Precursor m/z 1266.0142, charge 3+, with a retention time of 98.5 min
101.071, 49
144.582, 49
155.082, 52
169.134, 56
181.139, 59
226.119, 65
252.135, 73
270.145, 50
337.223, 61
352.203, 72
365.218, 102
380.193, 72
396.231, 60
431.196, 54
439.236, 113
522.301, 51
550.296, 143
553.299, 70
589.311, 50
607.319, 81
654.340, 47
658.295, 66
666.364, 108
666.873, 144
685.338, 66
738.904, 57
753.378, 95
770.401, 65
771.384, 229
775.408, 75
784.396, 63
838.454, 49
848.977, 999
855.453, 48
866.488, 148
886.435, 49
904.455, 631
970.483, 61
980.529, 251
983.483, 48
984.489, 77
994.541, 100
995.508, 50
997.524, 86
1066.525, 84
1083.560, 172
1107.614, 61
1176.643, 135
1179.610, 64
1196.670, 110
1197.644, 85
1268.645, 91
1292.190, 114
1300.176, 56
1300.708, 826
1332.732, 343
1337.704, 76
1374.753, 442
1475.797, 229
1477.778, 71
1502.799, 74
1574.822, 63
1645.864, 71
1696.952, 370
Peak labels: 848.977 = y16 2+, 1300.708 = y26 2+, 1696.952 = y16, 1332.732 = y12, 1083.560 = b11, 866.488 = y8, 666.873 = y12 2+, 550.296 = int PPGQGL, 1292.190 = y26-NH3 2+, 439.236 = y4, 1196.670 = b12, 666.364 = y6, 365.218 = int LPPG, 994.541 = y9, 753.378 = b8-NH3, 997.524 = y19 2+, 1066.525 = b11-NH3, 252.135 = int PPG, 352.203 = y3, 380.193 = int PPGQ, 226.119 = int PQ, 770.401 = b8, 1179.610 = b12-NH3, 1107.614 = y10, 181.139 = y1, 155.082 = int PG, 995.508 = b10-NH3, 101.071 = imm Q
Interpretation: VLDLSGNALEALPPGQGLGPAEPPGLPQLQSLNLSGNR(+6.02) (very likely)
Mods: a heavy SILAC label on R38; Calculated monoisotopic mass: 3795.0262 Da; Matched intensity: 56%; Bonds covered: 13 of 37; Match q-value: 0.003; Organism: Homo sapiens; Residues the ladder does not order: V1-A8, L9-A11, P13-G19, P20-E22, P23-L26, P27-Q28, S31-L32, N33-L34, G36-N37

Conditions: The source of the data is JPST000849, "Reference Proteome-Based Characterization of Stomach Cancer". Taxonomy: Homo sapiens. Recorded for this sample: strain: SNU-1; material: cells; health: stomach cancer; fraction: fraction 7. Proteins were subjected to digestion with trypsin. Mass spectrometer Q Exactive, fragmentation HCD.